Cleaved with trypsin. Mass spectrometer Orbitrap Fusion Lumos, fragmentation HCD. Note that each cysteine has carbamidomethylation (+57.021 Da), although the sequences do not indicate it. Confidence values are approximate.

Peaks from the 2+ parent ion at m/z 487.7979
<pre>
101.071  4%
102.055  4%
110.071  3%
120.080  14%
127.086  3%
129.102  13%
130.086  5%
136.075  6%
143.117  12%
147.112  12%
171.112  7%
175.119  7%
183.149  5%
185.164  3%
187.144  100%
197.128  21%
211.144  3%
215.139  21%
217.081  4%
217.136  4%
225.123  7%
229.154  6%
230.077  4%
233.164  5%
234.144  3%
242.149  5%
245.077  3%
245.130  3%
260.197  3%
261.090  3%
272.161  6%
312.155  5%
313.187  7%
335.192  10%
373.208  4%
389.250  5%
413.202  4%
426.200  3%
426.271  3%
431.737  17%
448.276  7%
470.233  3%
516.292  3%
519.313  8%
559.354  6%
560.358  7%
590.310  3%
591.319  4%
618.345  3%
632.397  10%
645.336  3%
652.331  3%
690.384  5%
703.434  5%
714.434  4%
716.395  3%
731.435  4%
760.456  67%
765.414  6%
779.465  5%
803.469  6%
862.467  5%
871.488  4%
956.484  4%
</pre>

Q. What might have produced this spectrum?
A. TLGALALTSK
Confidence in the match: very high

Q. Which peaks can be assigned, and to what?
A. [(129.102, "y1-H2O"), (130.086, "y1-NH3"), (143.117, "LG-CO internal"), (147.112, "y1"), (171.112, "LG internal"), (187.144, "a2"), (197.128, "b2-H2O"), (215.139, "b2"), (234.144, "y2"), (242.149, "LGA internal"), (272.161, "b3"), (313.187, "GALA internal"), (335.192, "y3"), (373.208, "ALTS internal"), (448.276, "y4"), (519.313, "y5"), (632.397, "y6"), (703.434, "y7"), (760.456, "y8")]

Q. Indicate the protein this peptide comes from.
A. Acetylornithine aminotransferase, chloroplastic/mitochondrial (WIN1, Q9M8M7), residues 200 to 209; number of other genes with the same peptide: 3.

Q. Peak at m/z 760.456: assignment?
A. m/z 760.456 = y8; the last 8 residues (GALALTSK), charge 1+.